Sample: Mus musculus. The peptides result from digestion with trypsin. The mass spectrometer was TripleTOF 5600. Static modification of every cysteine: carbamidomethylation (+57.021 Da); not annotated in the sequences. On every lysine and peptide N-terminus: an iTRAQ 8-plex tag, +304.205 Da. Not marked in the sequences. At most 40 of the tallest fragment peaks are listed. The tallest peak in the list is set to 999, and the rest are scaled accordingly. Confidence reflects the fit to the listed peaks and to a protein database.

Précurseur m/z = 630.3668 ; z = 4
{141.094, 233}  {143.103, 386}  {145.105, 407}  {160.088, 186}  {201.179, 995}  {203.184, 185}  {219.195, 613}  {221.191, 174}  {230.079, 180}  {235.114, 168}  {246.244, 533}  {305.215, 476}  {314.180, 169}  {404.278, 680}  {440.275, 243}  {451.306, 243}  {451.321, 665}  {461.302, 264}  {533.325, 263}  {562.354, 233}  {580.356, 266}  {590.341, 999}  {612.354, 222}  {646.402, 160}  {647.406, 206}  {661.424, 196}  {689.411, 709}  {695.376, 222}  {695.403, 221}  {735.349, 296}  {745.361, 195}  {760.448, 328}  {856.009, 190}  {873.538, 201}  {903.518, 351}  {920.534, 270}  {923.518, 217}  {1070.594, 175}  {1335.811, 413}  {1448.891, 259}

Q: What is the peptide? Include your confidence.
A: VGEVVDKLFDLDEK [secure]

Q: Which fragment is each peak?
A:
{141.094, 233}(n/a)  {143.103, 386}(n/a)  {145.105, 407}(n/a)  {160.088, 186}(n/a)  {201.179, 995}(n/a)  {203.184, 185}(n/a)  {219.195, 613}(n/a)  {221.191, 174}(n/a)  {230.079, 180}(n/a)  {235.114, 168}(n/a)  {246.244, 533}(n/a)  {305.215, 476}(n/a)  {314.180, 169}(n/a)  {404.278, 680}(b1)  {440.275, 243}(n/a)  {451.306, 243}(n/a)  {451.321, 665}(y1)  {461.302, 264}(b2)  {533.325, 263}(n/a)  {562.354, 233}(a3)  {580.356, 266}(y2)  {590.341, 999}(b3)  {612.354, 222}(n/a)  {646.402, 160}(n/a)  {647.406, 206}(internal VDK)  {661.424, 196}(n/a)  {689.411, 709}(b4)  {695.376, 222}(y3)  {695.403, 221}(n/a)  {735.349, 296}(n/a)  {745.361, 195}(n/a)  {760.448, 328}(n/a)  {856.009, 190}(b10^2)  {873.538, 201}(n/a)  {903.518, 351}(b6)  {920.534, 270}(n/a)  {923.518, 217}(n/a)  {1070.594, 175}(n/a)  {1335.811, 413}(b7)  {1448.891, 259}(b8)

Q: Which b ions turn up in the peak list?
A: b1, b2, b3, b4, b6, b7, b8 and b10.